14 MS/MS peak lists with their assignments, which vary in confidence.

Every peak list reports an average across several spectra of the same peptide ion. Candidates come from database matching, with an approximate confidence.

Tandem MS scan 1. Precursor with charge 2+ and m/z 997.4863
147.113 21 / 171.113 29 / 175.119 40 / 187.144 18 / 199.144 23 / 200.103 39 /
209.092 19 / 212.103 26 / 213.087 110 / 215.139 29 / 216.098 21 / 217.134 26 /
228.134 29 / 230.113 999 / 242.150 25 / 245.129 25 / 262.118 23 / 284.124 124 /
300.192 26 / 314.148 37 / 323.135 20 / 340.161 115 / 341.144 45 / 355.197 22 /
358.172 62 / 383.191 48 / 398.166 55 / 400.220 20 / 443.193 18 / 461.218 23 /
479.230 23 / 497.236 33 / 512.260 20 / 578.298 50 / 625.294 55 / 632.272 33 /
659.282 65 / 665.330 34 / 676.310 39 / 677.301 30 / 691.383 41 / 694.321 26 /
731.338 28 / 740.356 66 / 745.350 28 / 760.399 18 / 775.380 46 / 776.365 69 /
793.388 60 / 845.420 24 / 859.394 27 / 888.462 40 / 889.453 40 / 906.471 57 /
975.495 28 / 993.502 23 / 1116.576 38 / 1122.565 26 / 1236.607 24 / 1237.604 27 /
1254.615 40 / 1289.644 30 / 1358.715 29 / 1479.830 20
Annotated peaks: 212.103 is y_2-H2O; 213.087 is y_2-NH3; 216.098 is b_2; 217.134 is PF-CO internal; 228.134 is VQ internal; 230.113 is y_2; 245.129 is PF internal; 262.118 is FN internal; 284.124 is PAD internal; 300.192 is VLS internal; 340.161 is y_3-H2O; 341.144 is y_3-NH3; 358.172 is y_3; 383.191 is PADV internal; 398.166 is NPAD internal; 443.193 is b_4-NH3; 479.230 is PFSF internal; 578.298 is PFSFV internal; 625.294 is y_6-H2O; 676.310 is b_6-H2O; 691.383 is PFSFVL internal; 694.321 is b_6; 740.356 is y_7; 775.380 is b_7-H2O; 776.365 is b_7-NH3; 793.388 is b_7; 888.462 is b_8-H2O; 889.453 is b_8-NH3; 906.471 is b_8; 975.495 is b_9-H2O; 993.502 is b_9; 1122.565 is b_10-H2O; 1236.607 is b_11-H2O; 1237.604 is b_11-H2O iso1; 1254.615 is b_11
Suggested sequence: QSPFSFVLSFNPADVQPN [high, 90%]
Molecular formula: C92H132N22O28
Taxon: Escherichia coli

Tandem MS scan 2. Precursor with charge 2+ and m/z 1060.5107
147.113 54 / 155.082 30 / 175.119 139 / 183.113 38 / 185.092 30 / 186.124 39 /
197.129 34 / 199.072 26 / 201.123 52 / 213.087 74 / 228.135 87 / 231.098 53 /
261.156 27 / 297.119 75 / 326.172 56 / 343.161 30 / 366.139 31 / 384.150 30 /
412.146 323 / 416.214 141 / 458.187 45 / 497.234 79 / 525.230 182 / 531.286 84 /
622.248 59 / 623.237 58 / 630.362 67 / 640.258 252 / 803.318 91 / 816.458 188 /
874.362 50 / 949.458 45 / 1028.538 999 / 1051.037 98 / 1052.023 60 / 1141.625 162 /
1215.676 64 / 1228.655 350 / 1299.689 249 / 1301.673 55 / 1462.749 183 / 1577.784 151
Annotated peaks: 175.119 is y_1; 183.113 is SL-H2O internal; 185.092 is PD-CO internal; 201.123 is SL internal; 213.087 is PD internal; 228.135 is QV internal; 297.119 is b_3-H2O; 326.172 is LPD internal; 412.146 is b_4-H2O; 525.230 is b_5-H2O; 531.286 is y_4; 630.362 is y_5; 640.258 is b_6-H2O; 803.318 is b_7-H2O; 816.458 is y_7; 874.362 is b_8-H2O; 1028.538 is y_9; 1141.625 is y_10; 1228.655 is y_11; 1299.689 is y_12; 1462.749 is y_13; 1577.784 is y_14
Suggested sequence: QAN(deam)DLDYASLPDSVVEQVR [very high, 98%]
Molecular formula: C90H142N24O35
Taxon: Escherichia coli

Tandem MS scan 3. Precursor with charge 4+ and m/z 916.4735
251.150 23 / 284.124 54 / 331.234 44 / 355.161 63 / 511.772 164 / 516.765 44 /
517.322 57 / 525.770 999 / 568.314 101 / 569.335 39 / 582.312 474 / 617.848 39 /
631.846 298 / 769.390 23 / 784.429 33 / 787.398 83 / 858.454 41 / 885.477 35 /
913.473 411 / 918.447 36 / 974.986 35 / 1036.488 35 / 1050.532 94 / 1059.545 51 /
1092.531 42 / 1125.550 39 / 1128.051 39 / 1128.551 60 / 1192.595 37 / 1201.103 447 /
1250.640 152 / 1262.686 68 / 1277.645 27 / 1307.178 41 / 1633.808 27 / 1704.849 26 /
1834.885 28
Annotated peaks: 251.150 is HI internal; 284.124 is PAD internal; 331.234 is y_3; 355.161 is PADA internal; 516.765 is b_10-H2O^2+; 525.770 is b_10^2+; 569.335 is b_5; 582.312 is b_11^2+; 631.846 is b_12^2+; 784.429 is b_8; 858.454 is b_17^2+; 885.477 is a_9; 913.473 is b_9; 1050.532 is b_10; 1059.545 is y_18^2+; 1125.550 is y_9; 1192.595 is y_21-NH3^2+; 1201.103 is y_21^2+; 1250.640 is y_22^2+; 1262.686 is b_12; 1307.178 is y_23^2+; 1834.885 is y_15
Suggested sequence: RAEIVAGSEHIVPADAVIMAFGFRPHNMEWLAK [high, 90%]
Molecular formula: C166H256N46O44S2
Taxon: Escherichia coli

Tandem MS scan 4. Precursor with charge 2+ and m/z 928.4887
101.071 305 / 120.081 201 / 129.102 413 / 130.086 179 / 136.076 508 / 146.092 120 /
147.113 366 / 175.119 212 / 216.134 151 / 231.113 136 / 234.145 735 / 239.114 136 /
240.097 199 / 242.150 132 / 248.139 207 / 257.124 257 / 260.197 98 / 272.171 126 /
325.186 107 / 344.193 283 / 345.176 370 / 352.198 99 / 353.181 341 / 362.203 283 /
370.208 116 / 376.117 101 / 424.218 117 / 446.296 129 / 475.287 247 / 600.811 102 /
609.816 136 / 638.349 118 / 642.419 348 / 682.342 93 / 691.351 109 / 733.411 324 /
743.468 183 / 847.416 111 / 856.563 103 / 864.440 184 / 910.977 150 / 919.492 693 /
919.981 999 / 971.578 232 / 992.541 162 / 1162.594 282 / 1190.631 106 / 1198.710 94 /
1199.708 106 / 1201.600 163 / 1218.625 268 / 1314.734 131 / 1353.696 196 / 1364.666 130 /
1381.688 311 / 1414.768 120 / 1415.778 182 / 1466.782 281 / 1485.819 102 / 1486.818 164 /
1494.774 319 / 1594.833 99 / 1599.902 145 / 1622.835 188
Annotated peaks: 101.071 is a_1; 120.081 is imm(F); 129.102 is y_1-H2O; 130.086 is y_1-NH3; 136.076 is imm(Y); 147.113 is y_1; 216.134 is y_2-H2O; 234.145 is y_2; 242.150 is LQ internal; 248.139 is a_2; 344.193 is y_3-H2O; 345.176 is y_3-NH3; 362.203 is y_3; 475.287 is y_4; 600.811 is b_11-H2O^2+; 609.816 is b_11^2+; 638.349 is y_5; 682.342 is b_12-H2O^2+; 691.351 is b_12^2+; 733.411 is y_13^2+; 847.416 is b_7-NH3; 864.440 is b_7; 919.981 is precursor-NH3^2+; 992.541 is y_9; 1190.631 is a_11; 1201.600 is b_11-NH3; 1218.625 is b_11; 1353.696 is a_12; 1364.666 is b_12-NH3; 1381.688 is b_12; 1466.782 is a_13; 1494.774 is b_13; 1594.833 is a_14; 1622.835 is b_14
Suggested sequence: QFDFGLRPSVAYLQSK [high, 90%]
Molecular formula: C86H130N22O24
Taxon: Escherichia coli

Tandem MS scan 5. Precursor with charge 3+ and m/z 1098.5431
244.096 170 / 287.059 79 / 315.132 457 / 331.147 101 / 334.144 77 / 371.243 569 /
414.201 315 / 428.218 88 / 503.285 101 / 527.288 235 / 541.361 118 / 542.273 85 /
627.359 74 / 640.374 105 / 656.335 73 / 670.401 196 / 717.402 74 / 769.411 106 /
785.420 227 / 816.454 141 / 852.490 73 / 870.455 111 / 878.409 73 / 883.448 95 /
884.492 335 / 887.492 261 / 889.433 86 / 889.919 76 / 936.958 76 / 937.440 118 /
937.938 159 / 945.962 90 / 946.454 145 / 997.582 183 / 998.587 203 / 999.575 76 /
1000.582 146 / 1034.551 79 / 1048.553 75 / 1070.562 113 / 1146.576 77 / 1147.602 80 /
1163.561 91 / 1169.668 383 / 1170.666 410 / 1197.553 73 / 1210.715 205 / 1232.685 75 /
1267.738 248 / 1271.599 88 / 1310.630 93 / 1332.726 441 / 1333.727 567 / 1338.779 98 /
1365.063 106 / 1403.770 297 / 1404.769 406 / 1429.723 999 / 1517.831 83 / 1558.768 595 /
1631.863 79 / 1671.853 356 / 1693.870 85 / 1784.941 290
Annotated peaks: 315.132 is GGAE internal; 331.147 is b_3; 371.243 is y_3; 541.361 is y_5; 670.401 is y_6; 785.420 is y_7; 816.454 is y_15^2+; 883.448 is b_9-NH3; 884.492 is y_8; 936.958 is b_18-H2O^2+; 937.440 is b_18-NH3^2+; 937.938 is b_18-NH3^2+ iso1; 945.962 is b_18^2+; 946.454 is b_18^2+ iso1; 997.582 is y_9; 998.587 is y_9 iso1; 999.575 is y_9 iso2; 1169.668 is y_11; 1170.666 is y_11 iso1; 1332.726 is y_12; 1333.727 is y_12 iso1; 1403.770 is y_13; 1404.769 is y_13 iso1; 1631.863 is y_15
Suggested sequence: QAMAAGEKLFDWGGAEN(deam)LAYATLVDEGIPVR [high, 90%]
Molecular formula: C147H225N37O47S
Taxon: Escherichia coli

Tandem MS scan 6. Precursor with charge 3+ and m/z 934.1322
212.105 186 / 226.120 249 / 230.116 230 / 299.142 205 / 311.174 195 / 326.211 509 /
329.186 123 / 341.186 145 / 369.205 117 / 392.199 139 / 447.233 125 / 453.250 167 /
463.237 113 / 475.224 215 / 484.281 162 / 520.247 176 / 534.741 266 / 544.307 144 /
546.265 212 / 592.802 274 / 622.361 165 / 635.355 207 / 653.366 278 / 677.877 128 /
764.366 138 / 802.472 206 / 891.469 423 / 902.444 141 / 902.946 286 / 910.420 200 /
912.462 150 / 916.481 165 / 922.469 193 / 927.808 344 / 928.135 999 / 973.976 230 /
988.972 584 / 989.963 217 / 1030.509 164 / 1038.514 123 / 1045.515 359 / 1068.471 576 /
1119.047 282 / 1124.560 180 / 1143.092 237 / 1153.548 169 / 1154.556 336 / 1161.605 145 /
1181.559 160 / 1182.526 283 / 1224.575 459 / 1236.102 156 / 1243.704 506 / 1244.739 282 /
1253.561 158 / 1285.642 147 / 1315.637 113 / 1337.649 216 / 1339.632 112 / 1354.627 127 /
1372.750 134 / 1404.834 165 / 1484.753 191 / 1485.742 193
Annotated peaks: 392.199 is y_3; 447.233 is FLAD internal; 463.237 is y_4; 910.420 is y_8; 916.481 is b_9; 928.135 is precursor-H2O^3+; 1038.514 is y_9; 1143.092 is y_21^2+; 1153.548 is y_10; 1224.575 is y_11; 1337.649 is y_12; 1484.753 is y_13; 1485.742 is y_13 iso1
Suggested sequence: QGSN(deam)KSSILDATIFLADKNDFAAMNK [high, 90%]
Molecular formula: C121H194N32O42S
Taxon: Escherichia coli

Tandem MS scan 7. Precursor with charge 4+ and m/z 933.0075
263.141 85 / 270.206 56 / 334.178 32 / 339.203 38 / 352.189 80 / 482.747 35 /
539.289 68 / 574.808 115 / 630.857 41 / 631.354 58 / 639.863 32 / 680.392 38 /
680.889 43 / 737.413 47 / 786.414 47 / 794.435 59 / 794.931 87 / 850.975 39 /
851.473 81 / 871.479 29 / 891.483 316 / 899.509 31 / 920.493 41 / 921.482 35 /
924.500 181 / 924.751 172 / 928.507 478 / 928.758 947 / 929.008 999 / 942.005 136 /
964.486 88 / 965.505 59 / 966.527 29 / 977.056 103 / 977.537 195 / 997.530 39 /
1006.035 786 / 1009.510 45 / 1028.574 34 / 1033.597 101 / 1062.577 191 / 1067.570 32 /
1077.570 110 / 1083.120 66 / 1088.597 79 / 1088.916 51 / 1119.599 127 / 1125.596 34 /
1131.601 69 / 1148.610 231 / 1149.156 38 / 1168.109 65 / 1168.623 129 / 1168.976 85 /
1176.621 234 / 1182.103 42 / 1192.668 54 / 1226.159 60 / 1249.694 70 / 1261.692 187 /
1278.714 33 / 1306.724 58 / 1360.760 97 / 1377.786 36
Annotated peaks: 263.141 is VY internal; 334.178 is LYG internal; 339.203 is b_3; 482.747 is b_9-NH3^2+; 539.289 is b_10-NH3^2+; 574.808 is b_11-NH3^2+; 630.857 is b_12-H2O^2+; 631.354 is b_12-NH3^2+; 639.863 is b_12^2+; 680.392 is b_13-H2O^2+; 680.889 is b_13-NH3^2+; 737.413 is b_14-H2O^2+; 786.414 is y_13^2+; 794.435 is b_15-H2O^2+; 794.931 is b_15-NH3^2+; 850.975 is b_16-H2O^2+; 851.473 is b_16-NH3^2+; 891.483 is y_15^2+; 928.507 is precursor-H2O^4+; 928.758 is precursor-NH3^4+; 929.008 is precursor-NH3^4+ iso1; 942.005 is y_16^2+; 964.486 is b_9-NH3; 965.505 is b_9-NH3 iso1; 997.530 is y_18-NH3^2+; 1006.035 is y_18^2+; 1062.577 is y_19^2+; 1077.570 is b_10-NH3; 1119.599 is y_20^2+; 1148.610 is b_11-NH3; 1168.109 is y_21-NH3^2+; 1168.623 is y_21-NH3^2+ iso1; 1176.621 is y_21^2+; 1226.159 is y_22^2+; 1261.692 is b_12-NH3; 1278.714 is b_12; 1360.760 is b_13-NH3; 1377.786 is b_13
Suggested sequence: QPLQSGDRVIALVNNLGATPLSELYGVYNRLTTR [high, 90%]
Molecular formula: C164H270N48O51
Taxon: Escherichia coli

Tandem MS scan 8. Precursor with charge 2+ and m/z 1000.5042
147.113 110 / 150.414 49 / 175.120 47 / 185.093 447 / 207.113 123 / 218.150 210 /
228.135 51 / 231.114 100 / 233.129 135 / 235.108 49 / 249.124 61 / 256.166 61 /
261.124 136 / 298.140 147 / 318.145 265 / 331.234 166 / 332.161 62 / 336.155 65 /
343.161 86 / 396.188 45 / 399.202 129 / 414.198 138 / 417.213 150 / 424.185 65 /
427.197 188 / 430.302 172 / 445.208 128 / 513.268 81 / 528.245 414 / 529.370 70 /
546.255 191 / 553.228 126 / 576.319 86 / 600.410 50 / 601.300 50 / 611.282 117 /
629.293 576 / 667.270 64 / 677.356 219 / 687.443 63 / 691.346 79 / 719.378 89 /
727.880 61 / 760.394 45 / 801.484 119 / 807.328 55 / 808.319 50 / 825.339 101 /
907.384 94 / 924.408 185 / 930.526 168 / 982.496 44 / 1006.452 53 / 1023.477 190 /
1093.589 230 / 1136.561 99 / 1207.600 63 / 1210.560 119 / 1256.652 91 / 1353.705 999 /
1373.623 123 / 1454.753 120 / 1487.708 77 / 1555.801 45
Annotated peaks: 147.113 is y_1; 207.113 is SF-CO internal; 218.150 is y_2; 231.114 is FT-H2O internal; 233.129 is PY-CO internal; 235.108 is SF internal; 249.124 is FT internal; 261.124 is PY internal; 298.140 is b_3; 318.145 is SFT-H2O internal; 331.234 is y_3; 336.155 is SFT internal; 417.213 is a_4; 424.185 is PYY internal; 427.197 is b_4-H2O; 430.302 is y_4; 445.208 is b_4; 528.245 is b_5-H2O; 529.370 is y_5; 546.255 is b_5; 553.228 is PYYE internal; 600.410 is y_6; 629.293 is b_6-H2O; 667.270 is PYYEN internal; 677.356 is y_12^2+; 687.443 is y_7; 727.880 is y_13^2+; 801.484 is y_8; 930.526 is y_9; 1093.589 is y_10; 1256.652 is y_11; 1353.705 is y_12; 1454.753 is y_13; 1555.801 is y_14
Suggested sequence: Q(pyro)VSFTTPYYENSAVVIAK [very high, 99%]
Molecular formula: C93H138N20O29
Taxon: Escherichia coli

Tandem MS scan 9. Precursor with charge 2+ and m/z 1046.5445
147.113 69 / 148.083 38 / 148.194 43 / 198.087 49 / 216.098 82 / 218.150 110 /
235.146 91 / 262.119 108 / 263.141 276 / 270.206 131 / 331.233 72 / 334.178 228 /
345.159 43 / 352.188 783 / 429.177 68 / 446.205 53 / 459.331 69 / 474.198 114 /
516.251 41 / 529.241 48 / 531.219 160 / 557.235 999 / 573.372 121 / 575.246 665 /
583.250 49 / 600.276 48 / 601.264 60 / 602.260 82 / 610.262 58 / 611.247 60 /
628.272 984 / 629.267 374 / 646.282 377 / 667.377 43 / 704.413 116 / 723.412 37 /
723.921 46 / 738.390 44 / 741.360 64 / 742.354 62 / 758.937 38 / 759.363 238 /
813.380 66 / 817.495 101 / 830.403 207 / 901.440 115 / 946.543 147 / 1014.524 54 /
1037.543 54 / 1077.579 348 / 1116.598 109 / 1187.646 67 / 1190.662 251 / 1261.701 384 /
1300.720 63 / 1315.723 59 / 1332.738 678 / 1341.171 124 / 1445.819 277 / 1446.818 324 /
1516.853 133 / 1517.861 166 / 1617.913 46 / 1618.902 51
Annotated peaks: 147.113 is y_1; 218.150 is y_2; 331.233 is y_3; 459.331 is y_4; 573.372 is y_5; 704.413 is y_6; 723.412 is y_13^2+; 723.921 is y_13^2+ iso1; 758.937 is y_14^2+; 813.380 is b_8-H2O; 817.495 is y_7; 946.543 is y_8; 1037.543 is precursor-H2O^2+; 1077.579 is y_9; 1190.662 is y_10; 1261.701 is y_11; 1332.738 is y_12; 1445.819 is y_13; 1446.818 is y_13 iso1; 1516.853 is y_14; 1517.861 is y_14 iso1; 1617.913 is y_15; 1618.902 is y_15 iso1
Suggested sequence: Q(pyro)TFN(deam)TAIAAIMELMNKLAK [very high, 99%]
Molecular formula: C93H154N22O28S2
Taxon: Escherichia coli

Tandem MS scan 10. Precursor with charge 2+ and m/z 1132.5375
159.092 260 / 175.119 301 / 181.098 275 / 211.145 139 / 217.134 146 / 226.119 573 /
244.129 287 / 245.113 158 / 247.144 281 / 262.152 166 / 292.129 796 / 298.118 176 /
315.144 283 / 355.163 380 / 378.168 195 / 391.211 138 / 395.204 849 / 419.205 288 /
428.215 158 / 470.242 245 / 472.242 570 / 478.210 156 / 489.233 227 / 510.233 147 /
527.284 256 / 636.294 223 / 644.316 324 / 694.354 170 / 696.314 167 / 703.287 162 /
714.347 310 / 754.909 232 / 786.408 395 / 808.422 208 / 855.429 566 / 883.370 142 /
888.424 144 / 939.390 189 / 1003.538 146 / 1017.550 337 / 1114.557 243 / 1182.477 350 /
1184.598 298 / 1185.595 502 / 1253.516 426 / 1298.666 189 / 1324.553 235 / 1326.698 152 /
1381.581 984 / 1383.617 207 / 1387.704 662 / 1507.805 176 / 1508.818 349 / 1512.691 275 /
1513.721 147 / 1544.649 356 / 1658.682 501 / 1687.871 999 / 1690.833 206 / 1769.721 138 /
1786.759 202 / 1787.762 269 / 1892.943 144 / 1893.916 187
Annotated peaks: 696.314 is b_14^2+; 855.429 is y_8-H2O; 1184.598 is y_11; 1507.805 is y_14
Suggested sequence: Q(pyro)AEGSGEN(deam)PLISSHDALAQVEK [low, 60%]; other [low, 40%]

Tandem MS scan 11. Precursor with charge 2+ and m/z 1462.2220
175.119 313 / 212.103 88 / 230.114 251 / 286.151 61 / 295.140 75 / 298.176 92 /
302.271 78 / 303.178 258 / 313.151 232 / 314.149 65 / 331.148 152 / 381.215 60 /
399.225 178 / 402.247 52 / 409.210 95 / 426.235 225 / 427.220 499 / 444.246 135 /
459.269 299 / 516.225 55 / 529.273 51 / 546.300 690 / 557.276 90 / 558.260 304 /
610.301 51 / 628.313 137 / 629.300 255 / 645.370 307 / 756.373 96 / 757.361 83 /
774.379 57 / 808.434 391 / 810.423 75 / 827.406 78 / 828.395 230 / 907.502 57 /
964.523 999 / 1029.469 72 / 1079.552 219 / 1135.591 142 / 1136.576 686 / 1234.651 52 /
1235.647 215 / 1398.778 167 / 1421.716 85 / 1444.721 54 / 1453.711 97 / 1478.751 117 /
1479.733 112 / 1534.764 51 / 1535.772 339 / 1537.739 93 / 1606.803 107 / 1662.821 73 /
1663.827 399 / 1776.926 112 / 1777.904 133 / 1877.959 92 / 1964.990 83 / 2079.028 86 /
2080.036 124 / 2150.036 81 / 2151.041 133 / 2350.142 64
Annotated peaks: 175.119 is y_1; 212.103 is b_2-H2O; 230.114 is b_2; 286.151 is y_2-NH3; 303.178 is y_2; 313.151 is b_3-H2O; 314.149 is QAN internal; 331.148 is MAQ internal; 402.247 is y_3; 426.235 is b_4-H2O; 427.220 is b_4-NH3; 444.246 is b_4; 459.269 is y_4; 529.273 is y_5-NH3; 546.300 is y_5; 557.276 is b_5-H2O; 558.260 is b_5-NH3; 628.313 is b_6-H2O; 629.300 is b_6-NH3; 645.370 is y_6; 756.373 is b_7-H2O; 757.361 is b_7-NH3; 774.379 is b_7; 808.434 is y_7; 827.406 is b_8-H2O; 828.395 is b_8-NH3; 907.502 is y_8; 964.523 is y_9; 1029.469 is b_10-NH3; 1079.552 is y_10; 1136.576 is y_11; 1235.647 is y_12; 1421.716 is y_13; 1453.711 is precursor-NH3^2+; 1478.751 is y_14; 1479.733 is y_14 iso1; 1535.772 is y_15; 1606.803 is y_16; 1663.827 is y_17; 1877.959 is y_19; 1964.990 is y_20; 2079.028 is y_21; 2080.036 is y_21 iso1
Suggested sequence: QTTIMAQANSTLGAGGWVGN(deam)GVYVSGVQR [very high, 99%]
Molecular formula: C125H199N37O42S
Taxon: Escherichia coli

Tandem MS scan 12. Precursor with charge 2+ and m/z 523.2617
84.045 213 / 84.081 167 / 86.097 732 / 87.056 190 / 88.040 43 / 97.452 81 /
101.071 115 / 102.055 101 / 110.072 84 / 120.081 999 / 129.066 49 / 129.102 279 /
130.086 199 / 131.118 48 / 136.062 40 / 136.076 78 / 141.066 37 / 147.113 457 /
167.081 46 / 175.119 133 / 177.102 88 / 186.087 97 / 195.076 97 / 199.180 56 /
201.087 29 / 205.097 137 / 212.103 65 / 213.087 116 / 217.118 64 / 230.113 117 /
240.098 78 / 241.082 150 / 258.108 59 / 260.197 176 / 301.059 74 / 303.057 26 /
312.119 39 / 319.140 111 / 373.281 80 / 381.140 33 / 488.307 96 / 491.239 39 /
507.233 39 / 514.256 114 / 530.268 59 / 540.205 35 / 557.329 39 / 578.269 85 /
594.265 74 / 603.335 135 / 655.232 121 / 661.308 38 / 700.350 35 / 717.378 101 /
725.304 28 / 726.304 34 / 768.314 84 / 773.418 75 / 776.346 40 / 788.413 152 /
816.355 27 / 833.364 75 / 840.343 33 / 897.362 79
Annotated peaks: 84.045 is imm(E-H2O); 84.081 is imm(K-NH3); 86.097 is imm(L/I); 87.056 is imm(N); 88.040 is imm(D); 101.071 is a_1; 102.055 is imm(E); 129.102 is y_1-H2O; 130.086 is y_1-NH3; 147.113 is y_1; 186.087 is AN internal; 201.087 is EA internal; 230.113 is a_2; 240.098 is b_2-H2O; 241.082 is b_2-NH3; 258.108 is b_2; 260.197 is y_2; 312.119 is b_3-NH3; 373.281 is y_3; 488.307 is y_4; 514.256 is precursor-H2O^2+; 540.205 is b_5-H2O; 603.335 is y_5; 655.232 is b_6-H2O; 700.350 is y_6-NH3; 717.378 is y_6; 768.314 is b_7-H2O; 788.413 is y_7
Suggested sequence: QEANN(deam)DILK [high, 95%]
Molecular formula: C43H72N12O18
Taxon: Escherichia coli

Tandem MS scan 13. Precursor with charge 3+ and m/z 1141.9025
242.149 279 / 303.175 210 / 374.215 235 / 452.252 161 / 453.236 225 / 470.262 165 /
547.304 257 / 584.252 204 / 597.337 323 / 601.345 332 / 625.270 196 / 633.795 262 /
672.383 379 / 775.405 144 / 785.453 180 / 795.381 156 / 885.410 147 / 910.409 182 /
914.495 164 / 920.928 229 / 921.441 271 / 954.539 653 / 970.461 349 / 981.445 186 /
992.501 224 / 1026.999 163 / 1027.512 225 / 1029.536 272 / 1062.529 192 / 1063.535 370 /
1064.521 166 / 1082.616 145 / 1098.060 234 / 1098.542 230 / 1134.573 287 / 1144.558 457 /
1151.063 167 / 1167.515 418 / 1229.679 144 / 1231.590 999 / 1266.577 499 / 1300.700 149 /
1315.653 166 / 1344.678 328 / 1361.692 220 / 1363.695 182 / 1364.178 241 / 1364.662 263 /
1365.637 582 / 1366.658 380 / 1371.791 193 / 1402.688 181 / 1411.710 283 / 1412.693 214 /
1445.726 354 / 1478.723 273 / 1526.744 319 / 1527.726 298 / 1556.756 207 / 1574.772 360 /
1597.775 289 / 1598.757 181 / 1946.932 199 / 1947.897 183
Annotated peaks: 242.149 is b_2; 452.252 is b_4-H2O; 453.236 is b_4-NH3; 470.262 is b_4; 1315.653 is y_23^2+; 1364.178 is y_24^2+; 1364.662 is y_24^2+ iso1; 1411.710 is y_12; 1412.693 is y_25-NH3^2+; 1526.744 is y_13; 1527.726 is y_13 iso1; 1597.775 is y_14; 1598.757 is y_14 iso1
Suggested sequence: QILDLNPALN(deam)FVC(cam)IDVAN(deam)GYSEHFVQFVAK [low, 45%]; QILDLN(deam)PALNFVC(cam)IDVAN(deam)GYSEHFVQFVAK [very low, 15%]; other [low, 40%]

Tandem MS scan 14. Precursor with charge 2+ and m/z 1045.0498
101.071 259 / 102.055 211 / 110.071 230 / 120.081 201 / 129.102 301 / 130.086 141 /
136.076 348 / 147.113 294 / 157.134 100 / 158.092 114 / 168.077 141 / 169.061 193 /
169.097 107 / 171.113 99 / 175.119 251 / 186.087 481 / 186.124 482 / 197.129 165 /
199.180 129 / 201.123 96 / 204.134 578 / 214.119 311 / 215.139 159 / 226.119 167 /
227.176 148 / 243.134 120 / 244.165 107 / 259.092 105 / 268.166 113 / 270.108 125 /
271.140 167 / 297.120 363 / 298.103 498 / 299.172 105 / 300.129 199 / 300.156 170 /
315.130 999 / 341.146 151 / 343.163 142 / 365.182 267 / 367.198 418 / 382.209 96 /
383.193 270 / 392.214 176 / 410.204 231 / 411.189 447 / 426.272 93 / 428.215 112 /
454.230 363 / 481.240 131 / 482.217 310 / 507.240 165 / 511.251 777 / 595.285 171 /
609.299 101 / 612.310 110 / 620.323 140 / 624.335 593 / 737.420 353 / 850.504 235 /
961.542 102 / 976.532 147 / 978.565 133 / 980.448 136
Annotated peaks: 101.071 is a_1; 102.055 is imm(E); 129.102 is y_1-H2O; 130.086 is y_1-NH3; 136.076 is imm(Y); 147.113 is y_1; 158.092 is a_2; 168.077 is b_2-H2O; 169.061 is b_2-NH3; 171.113 is LG internal; 186.087 is b_2; 186.124 is y_2-H2O; 199.180 is LL-CO internal; 204.134 is y_2; 215.139 is EL-CO internal; 227.176 is LL internal; 243.134 is EL internal; 271.140 is AQA internal; 297.120 is b_3-H2O; 298.103 is b_3-NH3; 299.172 is NAL internal; 300.156 is GEL internal; 315.130 is b_3; 367.198 is y_3; 410.204 is b_4-H2O; 411.189 is b_4-NH3; 426.272 is ALQL internal; 428.215 is b_4; 454.230 is y_4; 481.240 is b_5-H2O; 511.251 is y_5; 609.299 is b_6-H2O; 624.335 is y_6; 737.420 is y_7; 850.504 is y_8; 961.542 is y_9-NH3; 978.565 is y_9; 980.448 is b_10-H2O
Suggested sequence: QGELAQAN(deam)NALQLLLGSYGK [low, 50%]; QGELAQANN(deam)ALQLLLGSYGK [low, 45%]
Taxon: Escherichia coli

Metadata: Taxonomy: Escherichia coli. Fragmentation used: HCD.